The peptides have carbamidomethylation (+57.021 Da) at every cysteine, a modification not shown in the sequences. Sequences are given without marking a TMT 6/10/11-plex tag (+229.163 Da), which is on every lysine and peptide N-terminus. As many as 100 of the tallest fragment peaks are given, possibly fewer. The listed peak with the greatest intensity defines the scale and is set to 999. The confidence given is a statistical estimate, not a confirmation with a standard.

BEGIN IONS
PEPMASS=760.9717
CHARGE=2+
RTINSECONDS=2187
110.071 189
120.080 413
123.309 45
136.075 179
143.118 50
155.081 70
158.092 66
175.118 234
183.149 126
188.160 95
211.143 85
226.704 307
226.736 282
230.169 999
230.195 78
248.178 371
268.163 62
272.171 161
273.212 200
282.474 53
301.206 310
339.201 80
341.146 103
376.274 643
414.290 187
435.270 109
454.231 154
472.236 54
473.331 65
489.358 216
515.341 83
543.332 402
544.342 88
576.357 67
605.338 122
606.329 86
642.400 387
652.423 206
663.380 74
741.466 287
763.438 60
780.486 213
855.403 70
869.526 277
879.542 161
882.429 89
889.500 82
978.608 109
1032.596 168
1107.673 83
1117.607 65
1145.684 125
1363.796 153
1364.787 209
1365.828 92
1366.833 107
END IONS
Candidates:
  ALEVVQYLK (uncertain)
  ALEVVQYIK (uncertain)
Mass alone cannot separate the I and L versions.
Interpreted peaks, assuming the first:
136.075: imm. Y
230.169: whole tag
273.212: a1
301.206: b1
376.274: y1
414.290: b2
489.358: y2
515.341: a3
543.332: b3
544.342: b3 13C
642.400: b4
652.423: y3
741.466: b5
780.486: y4
869.526: b6
879.542: y5
978.608: y6
1032.596: b7
1107.673: y7
1145.684: b8

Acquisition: The material is from Arabidopsis thaliana. The proteins were cleaved with trypsin. These are HCD spectra acquired on Q Exactive.